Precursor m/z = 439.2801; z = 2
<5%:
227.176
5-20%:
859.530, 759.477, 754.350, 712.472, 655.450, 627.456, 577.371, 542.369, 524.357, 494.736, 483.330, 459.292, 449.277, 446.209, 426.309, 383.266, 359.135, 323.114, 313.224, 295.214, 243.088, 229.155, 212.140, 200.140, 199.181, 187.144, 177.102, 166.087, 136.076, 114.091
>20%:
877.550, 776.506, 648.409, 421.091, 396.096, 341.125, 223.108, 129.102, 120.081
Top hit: TKAKIIGF
Conf.: 0.55
Alternatives: TKAKLLGF 0.40
Neutral mass: 876.546 Da
Annotation, assuming the first: imm F = 120.08; y1 = 166.09; b2-H2O = 212.14; y2 = 223.11; internal AKI = 313.22; internal AKII = 426.31; y4 = 449.28; b5-H2O = 524.36; b5 = 542.37; y5 = 577.37; a6 = 627.46; y6 = 648.41; b6 = 655.45; b7 = 712.47; y7-NH3 = 759.48; y7 = 776.51; precursor = 877.55

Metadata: Organism(s): Homo sapiens. The sample: material: primary tumor tissue (colon); clinical group: colorectal adenocarcinoma; extract: HLA class I peptides (W6/32 immunoprecipitation). No digest: the peptides were measured without adding a protease. Which instrument? Orbitrap Ascend.